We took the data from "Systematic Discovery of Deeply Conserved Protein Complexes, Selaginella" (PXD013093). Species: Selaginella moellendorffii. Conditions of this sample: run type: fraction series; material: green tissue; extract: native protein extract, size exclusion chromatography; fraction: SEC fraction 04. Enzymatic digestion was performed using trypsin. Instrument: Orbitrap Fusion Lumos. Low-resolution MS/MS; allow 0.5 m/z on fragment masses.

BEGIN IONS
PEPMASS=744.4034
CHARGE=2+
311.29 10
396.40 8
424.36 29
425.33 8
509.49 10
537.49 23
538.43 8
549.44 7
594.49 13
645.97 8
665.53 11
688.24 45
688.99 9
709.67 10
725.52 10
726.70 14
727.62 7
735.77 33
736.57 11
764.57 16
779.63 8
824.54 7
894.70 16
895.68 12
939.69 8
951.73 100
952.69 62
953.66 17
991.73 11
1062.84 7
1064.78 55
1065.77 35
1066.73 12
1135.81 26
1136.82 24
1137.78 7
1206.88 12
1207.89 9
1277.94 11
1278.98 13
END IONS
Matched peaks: 396.40 -> a5, 424.36 -> b5, 425.33 -> b5 isotope, 509.49 -> a6, 537.49 -> b6, 538.43 -> b6 isotope, 549.44 -> y5, 594.49 -> b7, 688.24 -> y14++, 709.67 -> b8, 735.77 -> prec-H2O++, 779.63 -> y7, 894.70 -> y8, 939.69 -> b10, 951.73 -> y9, 952.69 -> y9 isotope, 1064.78 -> y10, 1065.77 -> y10 isotope, 1135.81 -> y11, 1206.88 -> y12, 1207.89 -> y12 isotope, 1277.94 -> y13
Leading candidate: LPAAAIGDMVMATVK, 0.99
Modified residues: none; Molecular formula: C65H114N16O19S2; Mass error: +2.3 ppm; Bond coverage: 9 of 14; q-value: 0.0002; Source protein: 60S ribosomal protein L23 (SELMODRAFT_165708, D8QW43); Protein positions: 52-66; Species: Selaginella moellendorffii; Order taken from the database: M9-V10, M11-K15